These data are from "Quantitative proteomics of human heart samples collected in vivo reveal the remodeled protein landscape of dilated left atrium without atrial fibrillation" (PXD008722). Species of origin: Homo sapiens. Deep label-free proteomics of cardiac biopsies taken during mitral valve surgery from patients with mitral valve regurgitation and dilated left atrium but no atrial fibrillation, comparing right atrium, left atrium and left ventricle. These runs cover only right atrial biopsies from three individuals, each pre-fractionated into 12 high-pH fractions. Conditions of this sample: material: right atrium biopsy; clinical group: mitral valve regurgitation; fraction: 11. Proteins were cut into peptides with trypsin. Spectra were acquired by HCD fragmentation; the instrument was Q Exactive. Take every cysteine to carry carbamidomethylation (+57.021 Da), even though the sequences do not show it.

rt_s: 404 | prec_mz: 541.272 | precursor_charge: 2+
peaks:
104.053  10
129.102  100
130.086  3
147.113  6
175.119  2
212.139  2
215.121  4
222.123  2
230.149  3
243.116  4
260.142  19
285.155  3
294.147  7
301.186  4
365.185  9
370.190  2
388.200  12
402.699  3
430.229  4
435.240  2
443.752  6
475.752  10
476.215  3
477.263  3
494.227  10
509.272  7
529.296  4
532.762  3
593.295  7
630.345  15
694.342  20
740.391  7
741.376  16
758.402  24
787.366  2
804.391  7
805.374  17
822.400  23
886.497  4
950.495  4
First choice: MKQTVEAM[+15.9949]K (confident, 99%)
Calculated monoisotopic mass: 1080.5308 Da
Bonds covered: 8 of 8
From protein: Inter-alpha-trypsin inhibitor heavy chain H2 (ITIH2, P19823)
Protein's organism: Homo sapiens
Order taken from the database: none
Explained peaks:
* 104.053 = M immonium
* 129.102 = y1-H2O+
* 130.086 = y1-NH3+
* 147.113 = y1+
* 230.149 = y2-CH4SO+
* 243.116 = b2-NH3+
* 260.142 = b2+
* 294.147 = y2+
* 301.186 = y3-CH4SO+
* 365.185 = y3+
* 370.190 = b3-H2O+
* 388.200 = b3+
* 402.699 = y7-H2O++
* 430.229 = y4-CH4SO+
* 443.752 = y8-CH4SO++
* 475.752 = y8++
* 476.215 = y4-H2O+
* 494.227 = y4+
* 509.272 = prec-CH4SO++
* 529.296 = y5-CH4SO+
* 532.762 = prec-NH3++
* 593.295 = y5+
* 630.345 = y6-CH4SO+
* 694.342 = y6+
* 758.402 = y7-CH4SO+
* 804.391 = y7-H2O+
* 805.374 = y7-NH3+
* 822.400 = y7+
* 886.497 = y8-CH4SO+
* 950.495 = y8+